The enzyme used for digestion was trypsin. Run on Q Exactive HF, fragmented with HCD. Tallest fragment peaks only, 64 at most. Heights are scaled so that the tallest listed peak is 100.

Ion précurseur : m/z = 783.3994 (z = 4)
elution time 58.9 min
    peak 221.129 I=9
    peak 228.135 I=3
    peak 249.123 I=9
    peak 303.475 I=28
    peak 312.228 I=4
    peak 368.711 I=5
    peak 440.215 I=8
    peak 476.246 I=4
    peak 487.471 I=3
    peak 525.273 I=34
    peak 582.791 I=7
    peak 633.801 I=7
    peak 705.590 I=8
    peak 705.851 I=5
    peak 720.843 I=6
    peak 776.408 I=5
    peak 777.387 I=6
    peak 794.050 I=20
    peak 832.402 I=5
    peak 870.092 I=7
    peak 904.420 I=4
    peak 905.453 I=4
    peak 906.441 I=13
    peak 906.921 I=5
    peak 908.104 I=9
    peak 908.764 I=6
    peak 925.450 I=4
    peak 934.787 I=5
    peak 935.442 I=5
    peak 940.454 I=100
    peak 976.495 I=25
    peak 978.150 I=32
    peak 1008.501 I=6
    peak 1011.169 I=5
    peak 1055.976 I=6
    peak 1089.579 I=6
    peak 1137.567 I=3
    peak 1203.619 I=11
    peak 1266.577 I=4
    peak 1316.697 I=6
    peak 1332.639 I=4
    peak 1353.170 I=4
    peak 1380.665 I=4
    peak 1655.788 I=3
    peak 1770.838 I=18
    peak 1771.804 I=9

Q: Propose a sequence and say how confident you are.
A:
1. VVIPNLDIRPSDEEIFEDSPEEYIRR: 99%

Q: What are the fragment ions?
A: 228.14 int. NL, 312.23 b3, 368.71 y5^2, 440.22 int. PNLD, 525.27 y8^2, 582.79 y9^2, 705.59 y23^4, 720.84 y11^2, 777.39 y12^2, 794.05 y19^3, 832.40 y20^3, 870.09 y21^3, 906.44 y14^2, 908.10 y22^3, 940.45 y23^3, 978.15 y24^3, 1011.17 y25^3, 1055.98 y17^2